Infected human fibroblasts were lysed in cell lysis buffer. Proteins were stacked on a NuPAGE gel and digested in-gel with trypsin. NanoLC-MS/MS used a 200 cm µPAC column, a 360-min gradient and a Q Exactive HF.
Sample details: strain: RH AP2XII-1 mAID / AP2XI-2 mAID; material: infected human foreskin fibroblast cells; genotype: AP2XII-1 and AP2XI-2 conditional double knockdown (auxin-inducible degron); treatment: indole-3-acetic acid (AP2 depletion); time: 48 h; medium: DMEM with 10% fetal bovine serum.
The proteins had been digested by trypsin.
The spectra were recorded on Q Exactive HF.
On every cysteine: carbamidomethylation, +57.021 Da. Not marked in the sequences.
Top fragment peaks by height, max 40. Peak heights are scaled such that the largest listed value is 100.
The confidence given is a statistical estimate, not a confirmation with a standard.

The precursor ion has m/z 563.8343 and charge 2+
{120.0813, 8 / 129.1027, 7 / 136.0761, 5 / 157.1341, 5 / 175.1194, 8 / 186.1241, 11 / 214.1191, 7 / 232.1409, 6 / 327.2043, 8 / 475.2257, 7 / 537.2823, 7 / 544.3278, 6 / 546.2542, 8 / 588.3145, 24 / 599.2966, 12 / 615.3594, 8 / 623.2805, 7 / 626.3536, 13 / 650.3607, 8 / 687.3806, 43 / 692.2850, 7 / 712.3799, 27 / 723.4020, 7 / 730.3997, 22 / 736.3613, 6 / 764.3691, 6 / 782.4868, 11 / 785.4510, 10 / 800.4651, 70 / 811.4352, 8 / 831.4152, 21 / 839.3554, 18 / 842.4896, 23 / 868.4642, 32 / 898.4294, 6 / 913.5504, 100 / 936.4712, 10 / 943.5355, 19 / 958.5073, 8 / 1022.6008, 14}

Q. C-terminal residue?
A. It is arginine (R).

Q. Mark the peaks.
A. 175.1194 = y_1; 232.1409 = y_2; 475.2257 = y_4; 588.3145 = y_5; 687.3806 = y_6; 800.4651 = y_7; 913.5504 = y_8; 214.1191 = b_2; 327.2043 = b_3; 186.1241 = a_2

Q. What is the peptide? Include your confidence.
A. NVLLVLQDGR
Confidence: 0.99

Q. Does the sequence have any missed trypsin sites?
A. There are none.

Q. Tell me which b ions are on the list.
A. b2 and b3.

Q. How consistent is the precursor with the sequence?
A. Calculated m/z: 563.8326; error: +3.1 ppm.

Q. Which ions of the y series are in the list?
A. y1, y2, y4, y5, y6, y7 and y8.